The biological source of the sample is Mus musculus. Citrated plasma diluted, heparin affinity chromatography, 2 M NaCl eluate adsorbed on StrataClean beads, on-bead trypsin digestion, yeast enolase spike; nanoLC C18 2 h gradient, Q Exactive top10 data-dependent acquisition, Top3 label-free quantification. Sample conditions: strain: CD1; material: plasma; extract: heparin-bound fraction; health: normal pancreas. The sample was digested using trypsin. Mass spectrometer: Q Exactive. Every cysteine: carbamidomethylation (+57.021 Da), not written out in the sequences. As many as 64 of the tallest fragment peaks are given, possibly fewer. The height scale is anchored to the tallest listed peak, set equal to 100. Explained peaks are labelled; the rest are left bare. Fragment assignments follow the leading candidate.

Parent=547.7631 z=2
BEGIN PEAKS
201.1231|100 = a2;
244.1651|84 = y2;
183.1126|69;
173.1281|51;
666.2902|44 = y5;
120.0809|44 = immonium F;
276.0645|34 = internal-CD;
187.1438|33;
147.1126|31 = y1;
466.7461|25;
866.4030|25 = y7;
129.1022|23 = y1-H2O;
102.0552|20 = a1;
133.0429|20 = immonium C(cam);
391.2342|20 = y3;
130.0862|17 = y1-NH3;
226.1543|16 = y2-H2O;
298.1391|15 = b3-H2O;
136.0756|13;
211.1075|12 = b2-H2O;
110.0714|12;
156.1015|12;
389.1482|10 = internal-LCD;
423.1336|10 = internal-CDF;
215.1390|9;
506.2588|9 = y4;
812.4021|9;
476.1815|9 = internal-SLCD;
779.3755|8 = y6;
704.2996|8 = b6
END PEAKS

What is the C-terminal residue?
K = lysine.

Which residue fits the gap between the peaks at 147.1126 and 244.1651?
Observed 97.0525, residue mass 97.0528, matched to proline (P).

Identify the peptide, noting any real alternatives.
EVSLCDFPK - 0.99

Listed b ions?
b6.

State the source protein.
Complement factor H-related 1 (Cfhr1, Q61406), residues 24 to 32.

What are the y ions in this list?
y1, y2, y3, y4, y5, y6 and y7.

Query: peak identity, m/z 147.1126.
That peak, m/z 147.1126, is y1: the last residue (K), charge 1+.